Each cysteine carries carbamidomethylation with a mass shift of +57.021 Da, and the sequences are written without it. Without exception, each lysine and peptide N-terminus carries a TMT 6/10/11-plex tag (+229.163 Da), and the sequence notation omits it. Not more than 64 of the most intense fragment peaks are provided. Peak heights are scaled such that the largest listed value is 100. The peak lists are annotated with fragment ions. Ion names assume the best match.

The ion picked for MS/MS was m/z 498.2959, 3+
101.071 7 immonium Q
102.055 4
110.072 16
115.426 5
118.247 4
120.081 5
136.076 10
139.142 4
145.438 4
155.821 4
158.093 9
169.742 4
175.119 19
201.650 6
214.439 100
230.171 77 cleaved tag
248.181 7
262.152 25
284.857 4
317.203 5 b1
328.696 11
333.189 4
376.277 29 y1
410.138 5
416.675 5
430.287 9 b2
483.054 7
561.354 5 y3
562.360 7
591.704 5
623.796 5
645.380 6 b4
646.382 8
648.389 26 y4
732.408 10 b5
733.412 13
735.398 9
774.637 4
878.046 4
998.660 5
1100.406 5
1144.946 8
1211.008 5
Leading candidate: SISQSISGQK
Confidence: secure
Next best: none in contention
Formula: C58[13C]8H115N15[15N]2O21 | Calculated mass: 1491.8663 Da | Error: -0.3 ppm | Intensity explained: 34% | Organism: Homo sapiens | Order not shown by the fragments: S3-Q4, G8-Q9

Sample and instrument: The sample was prepared from Homo sapiens. The sample: strain: iPSC line with NKX2-1 GFP and SFTPC tdTomato reporters; material: iPSC-derived alveolar epithelial type 2 cells; genotype: doxycycline-inducible KRAS G12D in AAVS1; extract: whole proteome; tmt mix: doxycycline vs vehicle. enzyme=trypsin. The peptides were measured on Q Exactive HF-X. Where isotope peaks gave a fragment's charge, it was converted to its singly charged m/z.